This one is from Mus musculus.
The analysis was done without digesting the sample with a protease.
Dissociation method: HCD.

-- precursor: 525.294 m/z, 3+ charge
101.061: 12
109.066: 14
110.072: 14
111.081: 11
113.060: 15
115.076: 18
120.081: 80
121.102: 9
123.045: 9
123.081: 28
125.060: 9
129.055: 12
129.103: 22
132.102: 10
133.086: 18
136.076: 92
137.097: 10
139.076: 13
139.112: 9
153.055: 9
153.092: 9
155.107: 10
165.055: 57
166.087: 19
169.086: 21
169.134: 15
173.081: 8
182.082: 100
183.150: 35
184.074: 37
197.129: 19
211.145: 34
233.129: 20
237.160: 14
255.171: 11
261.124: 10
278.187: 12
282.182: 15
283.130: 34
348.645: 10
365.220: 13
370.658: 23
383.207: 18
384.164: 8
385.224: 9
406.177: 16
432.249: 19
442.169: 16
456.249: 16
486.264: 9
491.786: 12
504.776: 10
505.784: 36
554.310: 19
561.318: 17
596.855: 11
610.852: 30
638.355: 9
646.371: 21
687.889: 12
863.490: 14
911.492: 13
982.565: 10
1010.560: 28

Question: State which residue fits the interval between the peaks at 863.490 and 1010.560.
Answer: A residue mass of 147.068, that of phenylalanine (F), matches the observed gap of 147.070.

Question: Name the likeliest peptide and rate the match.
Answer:
* VPYPRIHFPLATY, 0.99

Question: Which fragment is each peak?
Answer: imm(H) 110.07, imm(F) 120.08, imm(Y) 136.08, a2 169.13, y1 182.08, internal-PL-28 183.15, b2 197.13, internal-PL 211.15, internal-PY-28 233.13, internal-PY 261.12, internal-PLA 282.18, y2 283.13, b7^2 432.25, b8^2 505.78, b9^2 554.31, b10^2 610.85, b11^2 646.37, b12-18^2 687.89, b7 863.49, a8 982.57, b8 1010.56

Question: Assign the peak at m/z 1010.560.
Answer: m/z 1010.560 is b8: the first 8 residues (VPYPRIHF), charge 1+.